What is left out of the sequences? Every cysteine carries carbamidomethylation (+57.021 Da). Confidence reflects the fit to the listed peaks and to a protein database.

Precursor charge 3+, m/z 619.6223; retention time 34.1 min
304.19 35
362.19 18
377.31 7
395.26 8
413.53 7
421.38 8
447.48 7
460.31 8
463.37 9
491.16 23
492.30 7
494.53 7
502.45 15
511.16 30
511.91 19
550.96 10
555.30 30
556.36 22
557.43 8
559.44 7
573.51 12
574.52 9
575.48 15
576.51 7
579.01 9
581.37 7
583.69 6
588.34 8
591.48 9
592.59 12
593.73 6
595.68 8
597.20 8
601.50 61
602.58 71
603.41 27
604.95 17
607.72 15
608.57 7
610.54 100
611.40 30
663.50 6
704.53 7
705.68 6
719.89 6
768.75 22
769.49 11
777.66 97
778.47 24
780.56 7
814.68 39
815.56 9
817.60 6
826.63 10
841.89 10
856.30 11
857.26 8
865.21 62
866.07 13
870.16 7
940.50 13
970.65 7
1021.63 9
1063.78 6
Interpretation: KTGFTNADELSHHDER (high, 99%)
Monoisotopic mass: 1855.8449 Da
Mass error: +0.1 ppm
Bond coverage: 6 of 15
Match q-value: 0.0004
Protein: Amidohydrolase family protein (NWMN_2479, A0A0H3KJ04)
Residues: 42-57
Protein's organism: Staphylococcus aureus
Precursor neutral mass: 1855.845 Da
Annotated peaks: 304.19 y2, 604.95 y10 2+, 814.68 y14 2+, 865.21 y15 2+, 719.89 b13 2+, 777.66 b14 2+, 841.89 b15 2+

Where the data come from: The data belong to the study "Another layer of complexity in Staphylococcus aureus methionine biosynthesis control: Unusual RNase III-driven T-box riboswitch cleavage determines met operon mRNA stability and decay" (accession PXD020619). The sample comes from Staphylococcus aureus subsp. aureus str. Newman. Digestion of the proteins employed trypsin. Fragment ions were generated by CID. Fragment masses are of low resolution, good to about 0.5 m/z.